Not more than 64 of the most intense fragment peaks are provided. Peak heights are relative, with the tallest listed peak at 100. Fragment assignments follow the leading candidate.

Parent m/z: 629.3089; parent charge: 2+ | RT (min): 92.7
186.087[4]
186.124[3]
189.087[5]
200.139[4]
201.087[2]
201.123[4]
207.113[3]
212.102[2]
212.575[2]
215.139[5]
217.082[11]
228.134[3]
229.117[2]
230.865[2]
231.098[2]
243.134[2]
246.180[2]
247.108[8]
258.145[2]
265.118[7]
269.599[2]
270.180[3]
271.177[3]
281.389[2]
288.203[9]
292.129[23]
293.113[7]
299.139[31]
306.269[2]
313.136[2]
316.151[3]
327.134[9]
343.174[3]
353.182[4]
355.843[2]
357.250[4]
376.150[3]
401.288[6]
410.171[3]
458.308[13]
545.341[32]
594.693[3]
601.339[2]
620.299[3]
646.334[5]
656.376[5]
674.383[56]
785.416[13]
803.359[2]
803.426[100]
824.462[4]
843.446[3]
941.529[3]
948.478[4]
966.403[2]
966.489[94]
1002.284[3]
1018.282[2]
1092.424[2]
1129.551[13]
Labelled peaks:
| m/z | ion |
|---|---|
| 288.203 | y2 |
| 401.288 | y3 |
| 458.308 | y4 |
| 545.341 | y5 |
| 674.383 | y6 |
| 803.426 | y7 |
| 966.489 | y8 |
| 1129.551 | y9 |
| 292.129 | b3 |
| 271.177 | y2-NH3 |
| 656.376 | y6-H2O |
| 785.416 | y7-H2O |
| 948.478 | y8-H2O |
| 620.299 | parent-H2O²⁺ |
| 189.087 | ES-CO internal |
| 217.082 | ES internal |
| 258.145 | SGL internal |
| 265.118 | YE-CO internal |
| 293.113 | YE internal |
| 299.139 | YY-CO internal |
| 327.134 | YY internal |
Rank 1: GAYYEESGLLR (confidence 99%)
Mods: none; Theoretical neutral mass: 1256.6037 Da; Precursor error: -0.4 ppm; Matched intensity: 79%; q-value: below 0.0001; Precursor neutral mass: 1256.603 Da

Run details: The sample is from Chlorobaculum tepidum TLS. Experimental condition: material: whole cell lysate; time: 40 hours post incubation. Digestion protease: trypsin. Fragmented by HCD.